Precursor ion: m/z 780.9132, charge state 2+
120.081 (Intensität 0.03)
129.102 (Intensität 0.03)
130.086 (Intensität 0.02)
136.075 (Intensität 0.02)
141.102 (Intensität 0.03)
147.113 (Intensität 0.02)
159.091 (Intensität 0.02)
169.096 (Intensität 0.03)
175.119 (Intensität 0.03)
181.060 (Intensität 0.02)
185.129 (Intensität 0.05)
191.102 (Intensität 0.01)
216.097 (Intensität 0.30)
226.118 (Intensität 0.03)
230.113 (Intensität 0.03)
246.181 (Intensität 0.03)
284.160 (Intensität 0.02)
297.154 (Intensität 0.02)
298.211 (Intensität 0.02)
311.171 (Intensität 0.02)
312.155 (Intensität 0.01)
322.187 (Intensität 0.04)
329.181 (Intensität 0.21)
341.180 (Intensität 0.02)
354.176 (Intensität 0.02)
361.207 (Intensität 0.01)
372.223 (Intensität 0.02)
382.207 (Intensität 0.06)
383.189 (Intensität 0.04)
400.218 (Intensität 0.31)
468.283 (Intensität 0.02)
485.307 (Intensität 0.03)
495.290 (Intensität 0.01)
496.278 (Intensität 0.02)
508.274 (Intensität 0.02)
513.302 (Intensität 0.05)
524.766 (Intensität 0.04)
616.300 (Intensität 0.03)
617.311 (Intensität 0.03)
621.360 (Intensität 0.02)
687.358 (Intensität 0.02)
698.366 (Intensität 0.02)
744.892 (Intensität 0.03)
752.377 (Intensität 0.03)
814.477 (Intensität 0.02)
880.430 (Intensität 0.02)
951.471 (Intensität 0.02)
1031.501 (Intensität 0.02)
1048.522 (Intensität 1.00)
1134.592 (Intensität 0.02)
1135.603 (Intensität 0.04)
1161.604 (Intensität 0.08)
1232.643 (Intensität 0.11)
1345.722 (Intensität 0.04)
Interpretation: SQIAIPAQGMIEFR [80%] or SQIALPAQGMIEFR [20%]
Observed mass: 1559.812 Da
Labelled peaks (best match): 120.081 is imm. F, 141.102 is int PA-CO, 169.096 is int PA, 175.119 is y(1), 185.129 is int IA, 216.097 is b(2), 297.154 is int PAQ, 298.211 is int IAI, 311.171 is b(3)-H2O, 312.155 is b(3)-NH3, 322.187 is y(2), 329.181 is b(3), 354.176 is int PAQG, 372.223 is a(4), 382.207 is b(4)-H2O, 383.189 is b(4)-NH3, 400.218 is b(4), 485.307 is a(5), 495.290 is b(5)-H2O, 496.278 is b(5)-NH3, 513.302 is b(5), 524.766 is y(9)²⁺, 752.377 is y(6), 880.430 is y(7), 951.471 is y(8), 1031.501 is y(9)-NH3, 1048.522 is y(9), 1161.604 is y(10), 1232.643 is y(11), 1345.722 is y(12)

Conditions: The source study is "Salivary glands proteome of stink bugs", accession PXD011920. Sample conditions: material: salivary glands (mature females); extract: soluble protein, trypsin digest. Digestion of the proteins employed trypsin. Instrument of acquisition: Q Exactive Plus.